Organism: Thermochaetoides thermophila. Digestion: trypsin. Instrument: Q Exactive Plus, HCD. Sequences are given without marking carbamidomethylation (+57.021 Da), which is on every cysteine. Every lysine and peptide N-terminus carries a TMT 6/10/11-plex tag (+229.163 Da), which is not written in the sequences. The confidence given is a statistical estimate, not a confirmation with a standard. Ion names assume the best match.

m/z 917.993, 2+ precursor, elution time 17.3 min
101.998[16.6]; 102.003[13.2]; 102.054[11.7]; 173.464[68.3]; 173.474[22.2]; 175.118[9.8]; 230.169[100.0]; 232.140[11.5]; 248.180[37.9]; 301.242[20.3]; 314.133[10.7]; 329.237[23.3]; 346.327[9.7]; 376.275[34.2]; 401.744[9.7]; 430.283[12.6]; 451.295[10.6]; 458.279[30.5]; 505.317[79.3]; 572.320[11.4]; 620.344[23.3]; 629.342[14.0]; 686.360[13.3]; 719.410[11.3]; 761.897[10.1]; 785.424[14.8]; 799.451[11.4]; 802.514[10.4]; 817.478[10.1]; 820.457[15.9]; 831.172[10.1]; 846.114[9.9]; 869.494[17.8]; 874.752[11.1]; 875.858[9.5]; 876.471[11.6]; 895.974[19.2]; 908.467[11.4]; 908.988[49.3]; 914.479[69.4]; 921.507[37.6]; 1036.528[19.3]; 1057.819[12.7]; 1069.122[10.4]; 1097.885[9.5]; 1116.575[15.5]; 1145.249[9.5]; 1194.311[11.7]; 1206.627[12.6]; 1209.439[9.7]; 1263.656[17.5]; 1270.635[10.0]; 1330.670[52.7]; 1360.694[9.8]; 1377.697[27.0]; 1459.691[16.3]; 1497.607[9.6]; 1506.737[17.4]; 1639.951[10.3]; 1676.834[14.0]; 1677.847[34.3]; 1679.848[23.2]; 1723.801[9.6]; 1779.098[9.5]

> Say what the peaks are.
376.275	y_1 +K
505.317	y_2 +E
620.344	y_3 +D
719.410	y_4 +V
820.457	y_5 +T
921.507	y_6 +T
1036.528	y_7 +D
1206.627	y_9 +GL
1263.656	y_10 +G
1377.697	y_11 +N
1506.737	y_12 +E
329.237	b_1 +V
458.279	b_2 +E
572.320	b_3 +N
629.342	b_4 +G
686.360	b_5 +G
799.451	b_6 +L
914.479	b_7 +D
1116.575	b_9 +TT
1330.670	b_11 +VD
1459.691	b_12 +E
1360.694	y_11-NH3
301.242	a_1
430.283	a_2
908.988	precursor-H2O(2+)
102.054	imm E
230.169	cleaved tag

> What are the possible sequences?
VENGGLDTTVDEK [99%]